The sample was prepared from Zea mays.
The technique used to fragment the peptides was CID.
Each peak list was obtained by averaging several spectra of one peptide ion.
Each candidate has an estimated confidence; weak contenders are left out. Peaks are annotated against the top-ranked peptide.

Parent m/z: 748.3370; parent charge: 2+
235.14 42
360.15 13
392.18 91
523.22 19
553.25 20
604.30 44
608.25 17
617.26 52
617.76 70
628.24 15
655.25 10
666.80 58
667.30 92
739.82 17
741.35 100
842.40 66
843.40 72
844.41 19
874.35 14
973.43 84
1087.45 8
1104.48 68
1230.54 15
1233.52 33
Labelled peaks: y5 = 604.30, y6 +H = 741.35, y7 +T = 842.40, y8 +M = 973.43, y9 +M = 1104.48, y10 +E = 1233.52, y10^2 = 617.26, y11^2 +V = 666.80, b3 +YVE = 392.18, b4 +M = 523.22, b10^2 = 617.76, y9-NH3 = 1087.45, y10-H2O^2 = 608.25, b7-H2O = 874.35, a2 = 235.14, precursor-NH3^2 = 739.82, int. VEM = 360.15, y11^2 13C = 667.30
Interpretation: YVEMMTHENVSR (confident, 99%)
Chemical formula: C62H98N18O21S2
Calculated monoisotopic mass: 1494.6595 Da